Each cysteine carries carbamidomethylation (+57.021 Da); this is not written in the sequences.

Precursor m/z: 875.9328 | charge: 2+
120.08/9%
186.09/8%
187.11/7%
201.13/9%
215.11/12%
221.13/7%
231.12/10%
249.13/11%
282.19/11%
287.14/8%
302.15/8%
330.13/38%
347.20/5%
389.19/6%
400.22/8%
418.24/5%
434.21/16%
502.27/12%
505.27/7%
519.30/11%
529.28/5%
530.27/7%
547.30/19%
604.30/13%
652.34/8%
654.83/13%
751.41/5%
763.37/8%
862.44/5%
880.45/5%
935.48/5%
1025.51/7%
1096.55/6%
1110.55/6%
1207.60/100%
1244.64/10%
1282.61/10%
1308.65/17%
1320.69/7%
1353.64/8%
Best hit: DVDIPFEGVM[+15.9949]TNIER - 0.90
Modified residues: oxidation on M10; Theoretical neutral mass: 1749.8244 Da; Precursor mass error: +15.2 ppm; Intensity explained: 28%; Bond coverage: 4 of 14; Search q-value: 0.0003; Source protein: UvrABC system protein A (uvrA, A0A2X0SCH9); Location: 370-384; Organism: Brochothrix thermosphacta; Neutral mass: 1749.851 Da
Fragment matches:
120.08/9% F immonium
186.09/8% none
187.11/7% a2
201.13/9% none
215.11/12% b2
221.13/7% none
231.12/10% none
249.13/11% none
282.19/11% none
287.14/8% y2-NH3
302.15/8% none
330.13/38% b3
347.20/5% none
389.19/6% none
400.22/8% y3-NH3
418.24/5% none
434.21/16% none
502.27/12% none
505.27/7% none
519.30/11% none
529.28/5% none
530.27/7% PFEGV internal
547.30/19% none
604.30/13% none
652.34/8% none
654.83/13% y11(2+)
751.41/5% none
763.37/8% none
862.44/5% none
880.45/5% none
935.48/5% y8
1025.51/7% none
1096.55/6% none
1110.55/6% none
1207.60/100% none
1244.64/10% y11-CH4SO
1282.61/10% none
1308.65/17% y11
1320.69/7% none
1353.64/8% none
Probable co-eluting peptide: VTVVAGEAYVGEDSSIR, charge 2, m/z 876.45; its peaks: b2 201.13, y7 763.37, y8 862.44, y9 1025.51, y10 1096.55, y12 1282.61, y13 1353.64

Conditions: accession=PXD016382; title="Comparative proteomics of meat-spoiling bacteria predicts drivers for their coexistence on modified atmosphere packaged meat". Conditions of this sample: material: bacterial cells; medium: meat simulation medium; time: exponential growth phase. Proteins were digested with trypsin. Spectra from Q Exactive HF-X, fragmentation method HCD.